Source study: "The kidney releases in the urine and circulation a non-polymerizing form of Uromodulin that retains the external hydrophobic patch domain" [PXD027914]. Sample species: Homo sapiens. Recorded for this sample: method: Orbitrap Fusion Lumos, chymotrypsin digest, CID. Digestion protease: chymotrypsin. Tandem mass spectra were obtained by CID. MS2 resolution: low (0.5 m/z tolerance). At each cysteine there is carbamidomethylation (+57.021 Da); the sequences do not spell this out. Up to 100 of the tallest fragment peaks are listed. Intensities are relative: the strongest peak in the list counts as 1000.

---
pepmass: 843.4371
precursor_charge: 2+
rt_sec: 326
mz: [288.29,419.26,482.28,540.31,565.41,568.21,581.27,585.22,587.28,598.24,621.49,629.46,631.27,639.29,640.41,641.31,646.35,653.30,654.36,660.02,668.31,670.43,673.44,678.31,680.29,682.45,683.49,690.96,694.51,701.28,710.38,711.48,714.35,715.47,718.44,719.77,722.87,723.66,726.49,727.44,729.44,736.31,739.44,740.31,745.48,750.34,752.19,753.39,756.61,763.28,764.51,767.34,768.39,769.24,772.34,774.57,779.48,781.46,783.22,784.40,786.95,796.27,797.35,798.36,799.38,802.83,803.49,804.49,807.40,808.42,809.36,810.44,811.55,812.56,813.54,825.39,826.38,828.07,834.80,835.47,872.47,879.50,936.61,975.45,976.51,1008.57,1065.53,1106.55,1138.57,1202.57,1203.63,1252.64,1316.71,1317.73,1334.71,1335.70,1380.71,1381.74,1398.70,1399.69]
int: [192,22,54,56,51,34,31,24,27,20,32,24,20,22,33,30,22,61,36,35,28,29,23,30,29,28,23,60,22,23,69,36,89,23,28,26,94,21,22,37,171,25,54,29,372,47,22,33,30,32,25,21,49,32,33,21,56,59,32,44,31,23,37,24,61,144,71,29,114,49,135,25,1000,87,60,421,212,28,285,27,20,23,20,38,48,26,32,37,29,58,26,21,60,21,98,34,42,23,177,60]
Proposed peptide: LKKNHEEEM[Oxidation]KDLR (0.99)
Modifications: oxidation on M9
Theoretical neutral mass: 1684.8567 Da
Mass error: +1.8 ppm
Share of listed intensity explained: 16%
Bonds covered: 7 of 12
From protein: Keratin, type I cytoskeletal 10 (KRT10, P13645)
Protein's organism: Homo sapiens
Precursor neutral mass: 1684.860 Da
Cleavage: one end was not made by the enzyme
Assignments:
| m/z | ion |
|---|---|
| 288.29 | y2+ |
| 678.31 | y5+ |
| 807.40 | y6+ |
| 1065.53 | y8+ |
| 1202.57 | y9+ |
| 1316.71 | y10+ |
| 722.87 | y11++ |
| 621.49 | b5+ |
| 879.50 | b7+ |
| 1008.57 | b8+ |
| 1398.70 | b11+ |
| 1138.57 | b9-NH3+ |
| 1380.71 | b11-H2O+ |
| 808.42 | y6+ isotope |
| 1203.63 | y9+ isotope |
| 1317.73 | y10+ isotope |
| 1399.69 | b11+ isotope |